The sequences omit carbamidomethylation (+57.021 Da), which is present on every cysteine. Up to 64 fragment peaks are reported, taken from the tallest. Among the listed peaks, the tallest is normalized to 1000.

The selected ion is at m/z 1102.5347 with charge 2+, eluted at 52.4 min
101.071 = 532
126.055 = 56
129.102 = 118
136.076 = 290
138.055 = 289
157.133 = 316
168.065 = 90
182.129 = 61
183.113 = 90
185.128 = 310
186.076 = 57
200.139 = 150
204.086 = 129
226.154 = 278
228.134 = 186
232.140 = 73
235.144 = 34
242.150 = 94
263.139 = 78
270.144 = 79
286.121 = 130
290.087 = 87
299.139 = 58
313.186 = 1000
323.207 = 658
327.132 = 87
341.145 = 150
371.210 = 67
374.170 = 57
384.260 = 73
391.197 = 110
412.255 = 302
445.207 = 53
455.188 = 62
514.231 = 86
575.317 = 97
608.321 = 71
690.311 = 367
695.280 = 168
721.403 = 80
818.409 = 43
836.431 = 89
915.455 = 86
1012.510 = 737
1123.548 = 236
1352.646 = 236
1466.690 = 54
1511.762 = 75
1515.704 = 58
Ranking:
1. AIQVYYNPDQPPKPGMIDSA 0.99
Mods: none | Monoisotopic mass: 2203.0620 Da | Precursor mass error: -3.2 ppm | Bond coverage: 10 of 19 | Protein: Fibrinogen gamma chain (Fgg, Q8VCM7) | Location: 88-107 | Precursor neutral mass: 2203.055 Da | Residues whose order the peaks leave open: A1-I2, P8-Q10, P14-A20
Annotated peaks: y7 (690.31), y8 (818.41), y9 (915.46), y10 (1012.51), y13 (1352.65), y14 (1466.69), b2 (185.13), b3 (313.19), b4 (412.26), b5 (575.32), y11-NH3 (1123.55), a2 (157.13), a4 (384.26), int QV-CO (200.14), int PK (226.15), int QV (228.13), int VY-CO (235.14), int IQ (242.15), int VY (263.14), int PGM (286.12), int YY-CO (299.14), int PPK (323.21), int YY (327.13), int PDQ (341.15), int QVY (391.20), int NPDQ (455.19), int PGMID (514.23), int PPKPGM (608.32), imm(Q) (101.07), imm(Y) (136.08)

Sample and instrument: The specimen is from Mus musculus. Citrated plasma diluted, heparin affinity chromatography, 2 M NaCl eluate adsorbed on StrataClean beads, on-bead trypsin digestion, yeast enolase spike; nanoLC C18 2 h gradient, Q Exactive top10 data-dependent acquisition, Top3 label-free quantification. Sample conditions: strain: CD1; material: plasma; extract: heparin-bound fraction; health: normal pancreas. Protein cleavage by trypsin. Source instrument: Q Exactive.